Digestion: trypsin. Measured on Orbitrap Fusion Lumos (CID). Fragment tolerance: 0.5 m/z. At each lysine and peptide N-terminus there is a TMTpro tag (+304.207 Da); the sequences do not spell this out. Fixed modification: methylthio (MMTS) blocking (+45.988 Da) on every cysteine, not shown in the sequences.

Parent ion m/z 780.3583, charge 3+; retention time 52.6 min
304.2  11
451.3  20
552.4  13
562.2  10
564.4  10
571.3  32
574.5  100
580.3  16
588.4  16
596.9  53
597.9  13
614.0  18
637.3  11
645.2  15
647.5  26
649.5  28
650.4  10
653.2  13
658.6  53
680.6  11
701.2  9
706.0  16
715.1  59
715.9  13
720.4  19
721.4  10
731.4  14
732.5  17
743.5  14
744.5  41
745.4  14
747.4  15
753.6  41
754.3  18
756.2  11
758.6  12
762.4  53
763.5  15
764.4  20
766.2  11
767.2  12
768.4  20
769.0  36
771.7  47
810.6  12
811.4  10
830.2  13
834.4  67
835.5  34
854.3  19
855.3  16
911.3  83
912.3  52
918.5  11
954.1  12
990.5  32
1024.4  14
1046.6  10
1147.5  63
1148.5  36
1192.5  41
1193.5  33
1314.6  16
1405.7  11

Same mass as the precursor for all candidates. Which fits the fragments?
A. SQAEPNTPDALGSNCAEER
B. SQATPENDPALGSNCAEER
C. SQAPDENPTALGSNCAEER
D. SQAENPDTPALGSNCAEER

SQAENPDTPALGSNCAEER, candidate D. Matching the b and y ions to the spectrum gives 8 for A, 10 for B, 9 for C and 15 for D.

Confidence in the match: very strong
Peak annotations: y2+ = 304.2; y11++ = 596.9; b9-H2O++ = 614.0; y12++ = 647.5; y5+ = 653.2; b10++ = 658.6; b11-H2O++ = 706.0; b11++ = 715.1; b4+ = 720.4; b4+ iso1 = 721.4; b12++ = 743.5; y14++ = 753.6; y6+ = 767.2; y15++ = 810.6; b5+ = 834.4; b5+ iso1 = 835.5; y7+ = 854.3; y8+ = 911.3; y8+ iso1 = 912.3; b15++ = 918.5; b16++ = 954.1; y9+ = 1024.4; b7+ = 1046.6; b8+ = 1147.5; b8+ iso1 = 1148.5; y11+ = 1192.5; y11+ iso1 = 1193.5